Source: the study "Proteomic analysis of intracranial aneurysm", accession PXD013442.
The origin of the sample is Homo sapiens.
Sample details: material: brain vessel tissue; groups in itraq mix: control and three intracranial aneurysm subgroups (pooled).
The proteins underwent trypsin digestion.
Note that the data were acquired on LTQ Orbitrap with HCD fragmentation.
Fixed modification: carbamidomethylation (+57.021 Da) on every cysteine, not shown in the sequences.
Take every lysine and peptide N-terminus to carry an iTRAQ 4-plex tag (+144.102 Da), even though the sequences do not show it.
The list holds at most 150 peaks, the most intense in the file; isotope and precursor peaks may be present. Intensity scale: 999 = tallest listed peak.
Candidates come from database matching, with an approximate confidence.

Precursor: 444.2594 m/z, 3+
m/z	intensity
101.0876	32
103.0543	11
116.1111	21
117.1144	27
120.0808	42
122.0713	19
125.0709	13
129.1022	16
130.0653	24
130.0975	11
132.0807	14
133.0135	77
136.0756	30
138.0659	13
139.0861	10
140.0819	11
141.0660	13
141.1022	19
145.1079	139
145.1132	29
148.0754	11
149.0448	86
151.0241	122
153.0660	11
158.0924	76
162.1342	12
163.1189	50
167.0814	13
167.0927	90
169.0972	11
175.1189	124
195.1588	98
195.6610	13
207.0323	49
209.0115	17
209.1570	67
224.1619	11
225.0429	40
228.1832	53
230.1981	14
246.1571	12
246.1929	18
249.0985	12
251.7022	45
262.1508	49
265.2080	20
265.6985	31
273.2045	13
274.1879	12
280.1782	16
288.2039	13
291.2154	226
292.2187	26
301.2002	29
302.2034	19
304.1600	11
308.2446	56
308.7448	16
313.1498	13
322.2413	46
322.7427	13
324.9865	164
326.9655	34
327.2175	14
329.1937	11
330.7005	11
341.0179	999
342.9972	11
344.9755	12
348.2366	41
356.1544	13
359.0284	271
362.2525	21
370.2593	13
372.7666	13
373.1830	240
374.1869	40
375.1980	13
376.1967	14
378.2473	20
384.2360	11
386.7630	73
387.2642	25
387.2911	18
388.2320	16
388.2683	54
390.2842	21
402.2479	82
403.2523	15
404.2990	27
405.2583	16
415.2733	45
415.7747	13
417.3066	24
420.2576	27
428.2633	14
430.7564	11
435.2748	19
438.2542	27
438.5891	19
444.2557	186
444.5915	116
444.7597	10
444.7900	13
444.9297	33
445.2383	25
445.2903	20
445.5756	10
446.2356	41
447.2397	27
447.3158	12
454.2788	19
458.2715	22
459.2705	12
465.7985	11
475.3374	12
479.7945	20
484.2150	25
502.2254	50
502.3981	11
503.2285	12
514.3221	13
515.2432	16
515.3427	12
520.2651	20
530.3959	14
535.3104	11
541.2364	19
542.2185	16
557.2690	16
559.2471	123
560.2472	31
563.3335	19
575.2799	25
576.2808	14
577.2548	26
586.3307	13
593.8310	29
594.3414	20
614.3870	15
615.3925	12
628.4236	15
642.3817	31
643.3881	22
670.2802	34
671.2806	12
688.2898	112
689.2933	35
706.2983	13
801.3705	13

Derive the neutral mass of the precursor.
(m/z − 1.00728) × 3 = 1329.756 Da.

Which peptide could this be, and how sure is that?
KLLEGEE[Dehydrated]SR 85%; or another sequence or form 15%

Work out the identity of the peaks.
116.1111 is tag reporter, 117.1144 is tag reporter, 145.1079 is whole tag, 158.0924 is y1-NH3, 175.1189 is y1, 209.1570 is b1²⁺, 262.1508 is y2, 265.6985 is b2²⁺, 322.2413 is b3²⁺, 322.7427 is b3²⁺+i, 356.1544 is y3-NH3, 373.1830 is y3, 374.1869 is y3+i, 378.2473 is b4-NH3²⁺, 386.7630 is b4²⁺, 387.2642 is b4²⁺+i, 415.2733 is b5²⁺, 415.7747 is b5²⁺+i, 417.3066 is b1, 438.2542 is parent-H2O³⁺, 438.5891 is parent-H2O³⁺+i, 444.2557 is parent³⁺, 444.5915 is parent³⁺+i, 444.9297 is parent³⁺+2i, 479.7945 is b6²⁺, 484.2150 is y4-H2O, 502.2254 is y4, 502.3981 is a2, 503.2285 is y4+i, 530.3959 is b2, 535.3104 is b7²⁺, 541.2364 is y5-H2O, 542.2185 is y5-NH3, 559.2471 is y5, 560.2472 is y5+i, 670.2802 is y6-H2O, 671.2806 is y6-H2O+i, 688.2898 is y6, 689.2933 is y6+i, 801.3705 is y7

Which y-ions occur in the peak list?
y1, y2, y3, y4, y5, y6 and y7.

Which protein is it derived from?
Keratin, type II cytoskeletal 7 (KRT7, P08729), residues 394 to 402 (shared; other genes: 4).

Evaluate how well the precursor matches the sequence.
The m/z should be 444.2571 in theory, so the error is +5.1 ppm.